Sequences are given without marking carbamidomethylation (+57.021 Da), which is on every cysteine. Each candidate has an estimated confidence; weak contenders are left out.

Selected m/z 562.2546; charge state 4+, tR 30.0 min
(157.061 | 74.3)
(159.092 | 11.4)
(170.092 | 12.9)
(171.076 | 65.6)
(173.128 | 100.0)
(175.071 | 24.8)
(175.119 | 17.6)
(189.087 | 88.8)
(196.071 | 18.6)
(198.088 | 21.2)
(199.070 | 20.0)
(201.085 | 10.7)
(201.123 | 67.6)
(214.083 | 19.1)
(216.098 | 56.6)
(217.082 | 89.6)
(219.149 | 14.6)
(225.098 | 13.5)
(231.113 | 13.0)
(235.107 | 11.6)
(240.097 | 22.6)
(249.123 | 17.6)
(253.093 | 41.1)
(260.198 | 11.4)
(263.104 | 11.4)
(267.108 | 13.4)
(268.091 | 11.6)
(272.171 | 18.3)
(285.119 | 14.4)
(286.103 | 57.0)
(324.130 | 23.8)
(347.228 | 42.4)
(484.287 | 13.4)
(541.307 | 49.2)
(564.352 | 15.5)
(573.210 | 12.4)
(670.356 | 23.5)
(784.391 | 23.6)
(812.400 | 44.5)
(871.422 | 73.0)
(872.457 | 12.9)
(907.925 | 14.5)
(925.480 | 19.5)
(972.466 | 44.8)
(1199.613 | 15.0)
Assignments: b3-H2O = 198.088, b3 = 216.098, y2 = 260.198, b4-H2O = 285.119, EGH internal = 324.130, y3 = 347.228, y4 = 484.287, y5 = 541.307, y6 = 670.356, y7 = 784.391, y8 = 871.422, y16^2 = 907.925, y9 = 972.466, y11 = 1199.613
Candidates, best first:
* AGSSEFDSEHNLTSNEGHSLK (secure)
Modifications: none
Mass error: +0.4 ppm
Explained intensity: 31%
Species: Homo sapiens
Order taken from the database: A1-S3, S4-E5, F6-H10, N11-L12, L20-K21

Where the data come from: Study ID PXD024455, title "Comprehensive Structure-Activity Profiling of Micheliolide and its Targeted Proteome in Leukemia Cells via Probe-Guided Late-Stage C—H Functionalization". Sample source (organism): Homo sapiens. Proteins were digested with trypsin. Acquisition details: instrument Q Exactive Plus, fragmentation HCD.